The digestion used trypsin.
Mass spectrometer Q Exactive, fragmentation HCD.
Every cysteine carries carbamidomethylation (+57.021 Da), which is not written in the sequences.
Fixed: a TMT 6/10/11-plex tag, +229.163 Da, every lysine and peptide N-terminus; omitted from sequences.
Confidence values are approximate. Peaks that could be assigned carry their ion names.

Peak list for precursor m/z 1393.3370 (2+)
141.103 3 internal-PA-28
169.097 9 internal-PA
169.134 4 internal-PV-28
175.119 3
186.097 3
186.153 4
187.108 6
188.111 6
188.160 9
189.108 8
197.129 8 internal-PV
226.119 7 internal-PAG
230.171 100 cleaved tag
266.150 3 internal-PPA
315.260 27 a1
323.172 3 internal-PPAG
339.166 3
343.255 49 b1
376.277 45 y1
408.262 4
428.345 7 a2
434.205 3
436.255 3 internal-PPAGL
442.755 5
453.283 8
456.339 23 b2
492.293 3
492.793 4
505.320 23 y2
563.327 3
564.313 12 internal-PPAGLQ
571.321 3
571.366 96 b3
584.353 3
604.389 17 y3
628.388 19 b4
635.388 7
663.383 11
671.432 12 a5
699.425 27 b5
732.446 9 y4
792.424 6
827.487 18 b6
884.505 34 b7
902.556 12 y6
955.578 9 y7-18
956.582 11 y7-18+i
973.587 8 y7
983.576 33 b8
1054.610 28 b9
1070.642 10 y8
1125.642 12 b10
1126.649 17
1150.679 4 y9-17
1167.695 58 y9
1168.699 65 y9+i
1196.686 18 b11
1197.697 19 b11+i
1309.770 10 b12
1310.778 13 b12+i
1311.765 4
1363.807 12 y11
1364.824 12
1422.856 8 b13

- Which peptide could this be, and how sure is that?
  LLDGAQGVAAALLPVPPAGLQVEK
Estimated confidence: confident, 99%

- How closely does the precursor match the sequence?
  The m/z calculates to 1393.3332, so the error is +2.7 ppm.